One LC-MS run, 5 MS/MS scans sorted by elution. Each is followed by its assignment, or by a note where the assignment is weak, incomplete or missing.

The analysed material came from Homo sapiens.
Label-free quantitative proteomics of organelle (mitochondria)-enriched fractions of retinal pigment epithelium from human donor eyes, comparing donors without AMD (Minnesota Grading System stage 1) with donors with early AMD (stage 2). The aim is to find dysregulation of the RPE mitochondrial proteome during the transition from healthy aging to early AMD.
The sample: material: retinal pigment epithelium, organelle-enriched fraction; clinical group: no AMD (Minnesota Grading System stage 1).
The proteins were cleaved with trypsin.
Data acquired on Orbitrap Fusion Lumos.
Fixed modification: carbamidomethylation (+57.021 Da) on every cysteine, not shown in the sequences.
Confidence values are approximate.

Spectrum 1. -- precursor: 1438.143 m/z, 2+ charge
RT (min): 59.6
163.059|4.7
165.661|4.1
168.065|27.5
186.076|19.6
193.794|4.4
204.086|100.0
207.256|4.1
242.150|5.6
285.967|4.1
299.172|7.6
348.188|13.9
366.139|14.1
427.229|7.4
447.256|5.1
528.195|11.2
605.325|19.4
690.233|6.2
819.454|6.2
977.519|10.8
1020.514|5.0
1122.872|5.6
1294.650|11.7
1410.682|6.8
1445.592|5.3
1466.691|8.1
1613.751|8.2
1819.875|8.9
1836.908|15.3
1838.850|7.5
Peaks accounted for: no assignments
Peptide call: no confident match

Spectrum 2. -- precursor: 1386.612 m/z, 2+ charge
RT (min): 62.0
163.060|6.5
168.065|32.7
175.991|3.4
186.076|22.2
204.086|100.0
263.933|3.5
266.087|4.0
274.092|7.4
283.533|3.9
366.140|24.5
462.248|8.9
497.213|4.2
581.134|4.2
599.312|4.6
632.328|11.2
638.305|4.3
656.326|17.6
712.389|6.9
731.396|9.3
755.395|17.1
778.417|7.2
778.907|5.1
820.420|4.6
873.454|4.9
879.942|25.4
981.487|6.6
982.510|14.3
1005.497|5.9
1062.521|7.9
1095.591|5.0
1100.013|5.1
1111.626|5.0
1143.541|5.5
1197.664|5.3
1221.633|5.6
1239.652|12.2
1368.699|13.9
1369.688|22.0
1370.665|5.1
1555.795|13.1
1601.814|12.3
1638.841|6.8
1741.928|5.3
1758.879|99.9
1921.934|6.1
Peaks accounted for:
  462.248 y3
  599.312 y4
  712.389 y5
  982.510 y8
  1095.591 y9
  168.065 oxonium HexNAc-2H2O
  186.076 oxonium HexNAc-H2O
  204.086 oxonium HexNAc
  366.140 oxonium HexHexNAc
  778.417 Y0++
  879.942 Y1++
  981.487 Y2++
  1062.521 Y3++
  1143.541 Y4++
  1555.795 Y0
  1758.879 Y1
Peptide call: SAN(HexNAc2Hex5)STLAQALHWTR
Certainty: fairly confident, 90%

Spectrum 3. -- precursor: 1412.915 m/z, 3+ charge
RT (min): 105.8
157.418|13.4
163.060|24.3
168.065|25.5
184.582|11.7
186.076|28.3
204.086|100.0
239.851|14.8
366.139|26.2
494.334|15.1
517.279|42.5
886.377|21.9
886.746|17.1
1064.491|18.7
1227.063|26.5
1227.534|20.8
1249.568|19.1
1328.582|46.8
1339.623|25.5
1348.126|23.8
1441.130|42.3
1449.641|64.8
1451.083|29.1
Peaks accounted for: no assignments
Peptide call: none found

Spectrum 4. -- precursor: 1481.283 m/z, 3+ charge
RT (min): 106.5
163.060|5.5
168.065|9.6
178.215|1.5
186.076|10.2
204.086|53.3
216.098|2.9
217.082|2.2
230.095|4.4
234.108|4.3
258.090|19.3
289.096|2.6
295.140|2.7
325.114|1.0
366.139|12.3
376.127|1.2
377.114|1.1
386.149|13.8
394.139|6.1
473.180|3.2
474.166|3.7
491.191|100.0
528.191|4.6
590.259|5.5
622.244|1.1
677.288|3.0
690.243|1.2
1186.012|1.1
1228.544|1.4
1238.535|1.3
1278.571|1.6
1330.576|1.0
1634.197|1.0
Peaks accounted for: no assignments
Peptide call: no reliable match

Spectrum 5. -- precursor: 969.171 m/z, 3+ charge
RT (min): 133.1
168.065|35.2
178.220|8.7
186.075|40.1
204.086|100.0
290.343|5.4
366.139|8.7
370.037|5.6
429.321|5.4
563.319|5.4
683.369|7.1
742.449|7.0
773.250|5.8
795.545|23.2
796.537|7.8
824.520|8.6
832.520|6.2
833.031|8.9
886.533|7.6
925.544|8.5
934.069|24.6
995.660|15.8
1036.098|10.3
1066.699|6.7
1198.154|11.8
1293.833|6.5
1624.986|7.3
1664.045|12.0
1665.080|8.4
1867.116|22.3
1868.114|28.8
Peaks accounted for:
  795.545 y7
  995.660 y9
  1066.699 y10
  1293.833 y12
  168.065 oxonium HexNAc-2H2O
  186.075 oxonium HexNAc-H2O
  204.086 oxonium HexNAc
  366.139 oxonium HexHexNAc
  832.520 Y0++
  934.069 Y1++
  1664.045 Y0
  1867.116 Y1
  1868.114 Y1 iso1
Peptide call: ELKLNASLPALLLIR with an N-glycan of about 1241 Da, composition not settled
Certainty: fairly confident, 90%